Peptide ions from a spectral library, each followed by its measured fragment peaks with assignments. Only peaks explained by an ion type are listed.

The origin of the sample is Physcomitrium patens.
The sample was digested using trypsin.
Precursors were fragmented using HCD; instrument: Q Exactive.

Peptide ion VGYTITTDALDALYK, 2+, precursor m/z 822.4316
m/z 129.103: 5 a2
m/z 136.076: 100 immonium Y
m/z 147.113: 8 y1
m/z 187.144: 15 TI-CO internal
m/z 197.129: 6 TI-H2O internal
m/z 215.139: 6 TI internal
m/z 237.124: 5 YT-CO internal
m/z 247.107: 5 YT-H2O internal
m/z 249.160: 35 LY-CO internal
m/z 265.117: 9 YT internal
m/z 277.153: 12 LY internal
m/z 300.155: 6 DAL internal
m/z 304.129: 17 GYT-H2O internal
m/z 310.174: 7 y2
m/z 320.160: 11 b3
m/z 322.138: 12 GYT internal
m/z 393.211: 6 a4
m/z 403.197: 21 b4-H2O
m/z 421.207: 15 b4
m/z 423.262: 9 y3
m/z 435.225: 9 GYTI internal
m/z 494.297: 12 y4
m/z 516.284: 9 b5-H2O
m/z 609.326: 9 y5
m/z 793.442: 7 y7
m/z 908.469: 12 y8
m/z 1009.528: 25 y9
m/z 1110.570: 67 y10
m/z 1223.644: 20 y11
m/z 1324.686: 14 y12
P(correct): 99%

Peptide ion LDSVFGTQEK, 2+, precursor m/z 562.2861
m/z 120.081: 18 immonium F
m/z 129.102: 16 y1-H2O
m/z 147.113: 12 y1
m/z 159.112: 33 SV-CO internal
m/z 187.107: 11 SV internal
m/z 201.123: 55 a2
m/z 229.118: 60 b2
m/z 276.155: 13 y2
m/z 298.140: 42 b3-H2O
m/z 316.150: 50 b3
m/z 386.201: 7 y3-H2O
m/z 397.208: 10 b4-H2O
m/z 404.219: 8 y3
m/z 416.179: 10 GTQE internal
m/z 505.257: 10 y4
m/z 544.270: 11 b5-H2O
m/z 709.352: 100 y6
m/z 808.423: 18 y7
m/z 895.456: 44 y8
m/z 1010.474: 28 y9
P(correct): 99%

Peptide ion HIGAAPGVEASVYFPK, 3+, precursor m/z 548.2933
m/z 102.055: 29 immonium E
m/z 110.072: 19 immonium H
m/z 120.081: 30 immonium F
m/z 129.102: 17 y1-H2O
m/z 136.076: 25 immonium Y
m/z 147.113: 14 y1
m/z 155.082: 17 PG internal
m/z 223.154: 13 a2
m/z 244.166: 100 y2
m/z 245.128: 12 FP internal
m/z 251.149: 16 b2
m/z 383.192: 11 PGVE internal
m/z 391.234: 18 y3
m/z 422.250: 17 a5
m/z 450.246: 61 b5
m/z 554.295: 29 y4
m/z 604.321: 91 b7
m/z 703.388: 32 b8
m/z 740.390: 15 y6
m/z 811.431: 29 y7
m/z 832.430: 12 b9
m/z 940.467: 19 y8
P(correct): 99%